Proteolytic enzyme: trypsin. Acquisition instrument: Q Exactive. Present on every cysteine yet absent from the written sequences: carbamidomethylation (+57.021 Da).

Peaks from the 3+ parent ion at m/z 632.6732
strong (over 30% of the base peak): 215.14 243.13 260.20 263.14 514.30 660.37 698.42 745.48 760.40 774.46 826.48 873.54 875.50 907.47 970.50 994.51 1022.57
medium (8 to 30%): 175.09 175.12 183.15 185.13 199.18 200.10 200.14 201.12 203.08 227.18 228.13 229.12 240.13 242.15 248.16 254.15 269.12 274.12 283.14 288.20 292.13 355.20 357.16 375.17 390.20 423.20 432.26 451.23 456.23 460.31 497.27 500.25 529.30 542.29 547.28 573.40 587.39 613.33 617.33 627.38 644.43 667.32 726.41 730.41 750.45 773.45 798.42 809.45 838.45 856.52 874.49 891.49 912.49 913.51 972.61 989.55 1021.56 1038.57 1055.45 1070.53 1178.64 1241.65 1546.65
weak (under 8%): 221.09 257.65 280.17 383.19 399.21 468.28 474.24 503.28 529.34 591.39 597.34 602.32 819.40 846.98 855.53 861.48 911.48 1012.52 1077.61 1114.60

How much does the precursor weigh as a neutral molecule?
(m/z − 1.00728) × 3 = 1894.998 Da.

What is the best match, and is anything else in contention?
KGENLFAFYQALPEIR, high, 98%

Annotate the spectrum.
- 175.12: y1+
- 288.20: y2+
- 514.30: y4+
- 257.65: y4++
- 627.38: y5+
- 698.42: y6+
- 826.48: y7+
- 989.55: y8+
- 542.29: b5+
- 760.40: b7+
- 907.47: b8+
- 1070.53: b9+
- 497.27: y4-NH3+
- 809.45: y7-NH3+
- 263.14: b5-NH3++
Probably co-isolated: MAATVAQKPGLMGQTAVQTAISILK (4+, m/z 632.85): b2+ 203.08, y2+ 260.20, b3+ 274.12, b4+ 375.17, y4+ 460.31, b5+ 474.24, y5+ 573.40, y6+ 644.43, y7+ 745.48, y8+ 873.54, y9+ 972.61